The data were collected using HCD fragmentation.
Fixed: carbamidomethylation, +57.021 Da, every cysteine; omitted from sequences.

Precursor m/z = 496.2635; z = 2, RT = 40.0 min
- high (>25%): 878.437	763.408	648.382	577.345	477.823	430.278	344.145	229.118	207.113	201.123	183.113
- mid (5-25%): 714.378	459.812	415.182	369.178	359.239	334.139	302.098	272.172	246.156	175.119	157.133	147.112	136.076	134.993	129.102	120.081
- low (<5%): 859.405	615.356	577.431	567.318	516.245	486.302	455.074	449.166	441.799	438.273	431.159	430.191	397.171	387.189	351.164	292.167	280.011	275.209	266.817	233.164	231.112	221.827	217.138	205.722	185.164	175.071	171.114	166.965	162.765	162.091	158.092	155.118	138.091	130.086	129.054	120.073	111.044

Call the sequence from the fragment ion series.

Precursor m/z 496.2635 at 2+ works out to 990.512 Da neutral mass.

y ladder (C-terminus first), start = water + proton (19.018):
y1 175.119: +156.101 = R
y2 246.156: +71.037 = A
y3 359.239: +113.083 = L/I
y4 430.278: +71.039 = A
y5 577.345: +147.067 = F
y6 648.382: +71.037 = A
y7 763.408: +115.026 = D
y8 878.437: +115.029 = D
From the last y ion up to MH+: 113.08 = L/I

For the b series, read from the N-terminus and start from a proton (1.007):
b2 229.118: +228.111 = a gap, perhaps D + L/I, or E + V, or M + P
b3 344.145: +115.027 = D
b4 415.182: +71.037 = A

Spectrum assigned to IDDAFALAR (calc. 990.513 Da). Note that the steps do not separate L from I.

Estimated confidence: very strong
Fragment assignments:
  175.119 y1 +R
  246.156 y2 +A
  359.239 y3 +L
  430.278 y4 +A
  577.345 y5 +F
  648.382 y6 +A
  763.408 y7 +D
  878.437 y8 +D
  229.118 b2 +ID
  344.145 b3 +D
  415.182 b4 +A
  158.092 y1-NH3
  397.171 b4-H2O
  201.123 a2
  387.189 a4
  302.098 internal DDA
  334.139 internal DAF
  449.166 internal DDAF
  120.081 immonium F